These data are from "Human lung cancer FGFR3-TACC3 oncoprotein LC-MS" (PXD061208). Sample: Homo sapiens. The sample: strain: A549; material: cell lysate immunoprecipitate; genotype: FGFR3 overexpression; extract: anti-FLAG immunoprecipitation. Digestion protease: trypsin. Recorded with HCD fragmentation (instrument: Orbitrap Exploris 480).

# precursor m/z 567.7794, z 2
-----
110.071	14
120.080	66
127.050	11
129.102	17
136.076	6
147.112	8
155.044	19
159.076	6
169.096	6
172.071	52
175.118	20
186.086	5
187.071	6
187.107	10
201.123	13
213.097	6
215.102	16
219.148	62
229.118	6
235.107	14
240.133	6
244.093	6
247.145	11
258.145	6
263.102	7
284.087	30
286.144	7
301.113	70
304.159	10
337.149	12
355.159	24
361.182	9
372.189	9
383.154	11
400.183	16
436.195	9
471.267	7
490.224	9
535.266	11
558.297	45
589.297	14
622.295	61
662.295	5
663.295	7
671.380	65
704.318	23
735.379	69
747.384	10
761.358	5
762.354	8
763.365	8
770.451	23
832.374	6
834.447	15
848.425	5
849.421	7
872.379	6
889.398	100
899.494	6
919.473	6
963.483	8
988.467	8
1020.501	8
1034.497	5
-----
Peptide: GNEVISVM[Oxidation]NR
Match confidence: 99%
Calculated monoisotopic mass: 1133.5499 Da | Mass error: -5.0 ppm | Bond coverage: 7 of 9 | Precursor neutral mass: 1133.544 Da | Order not shown by the fragments: G1-N2, M8-N9
Peak annotations: 155.044: b2-NH3 | 172.071: b2 | 175.118: y1 | 284.087: b3-NH3 | 301.113: b3 | 372.189: a4 | 383.154: b4-NH3 | 400.183: b4 | 436.195: y3 | 471.267: y4-CH4SO | 535.266: y4 | 558.297: y5-CH4SO | 622.295: y5 | 671.380: y6-CH4SO | 735.379: y6 | 770.451: y7-CH4SO | 834.447: y7 | 899.494: y8-CH4SO | 963.483: y8